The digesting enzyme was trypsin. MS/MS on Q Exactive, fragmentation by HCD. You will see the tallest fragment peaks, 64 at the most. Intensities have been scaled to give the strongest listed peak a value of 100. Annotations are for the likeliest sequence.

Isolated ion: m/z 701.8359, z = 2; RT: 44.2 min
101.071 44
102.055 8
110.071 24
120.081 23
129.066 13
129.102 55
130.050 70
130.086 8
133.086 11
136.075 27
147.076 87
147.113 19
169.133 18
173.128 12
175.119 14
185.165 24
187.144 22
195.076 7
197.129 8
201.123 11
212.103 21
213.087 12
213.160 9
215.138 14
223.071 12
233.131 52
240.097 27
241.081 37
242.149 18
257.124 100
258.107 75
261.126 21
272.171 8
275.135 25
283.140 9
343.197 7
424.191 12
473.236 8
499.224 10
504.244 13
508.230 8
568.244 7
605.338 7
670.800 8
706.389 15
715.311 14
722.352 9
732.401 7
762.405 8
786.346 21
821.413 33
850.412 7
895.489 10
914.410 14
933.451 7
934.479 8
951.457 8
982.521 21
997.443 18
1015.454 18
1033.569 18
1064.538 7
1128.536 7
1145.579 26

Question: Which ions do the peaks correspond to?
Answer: 101.071 (imm Q) | 102.055 (imm E) | 120.081 (imm F) | 129.066 (y1-H2O) | 130.050 (y1-NH3) | 136.075 (imm Y) | 147.076 (y1) | 257.124 (y2-H2O) | 258.107 (y2-NH3) | 275.135 (y2) | 343.197 (internal-QTL) | 499.224 (b8-H2O^2) | 504.244 (b4-CH4SO) | 508.230 (b8^2) | 568.244 (b4) | 715.311 (b5) | 722.352 (b6-CH4SO) | 786.346 (b6) | 850.412 (b7-CH4SO) | 914.410 (b7) | 951.457 (b8-CH4SO) | 997.443 (b8-H2O) | 1015.454 (b8) | 1064.538 (b9-CH4SO) | 1128.536 (b9)

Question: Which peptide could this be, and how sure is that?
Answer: KYEM[Oxidation]FAQTLQQ (confidence 99%)

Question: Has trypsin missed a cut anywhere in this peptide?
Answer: The number of missed sites is 1: after K1.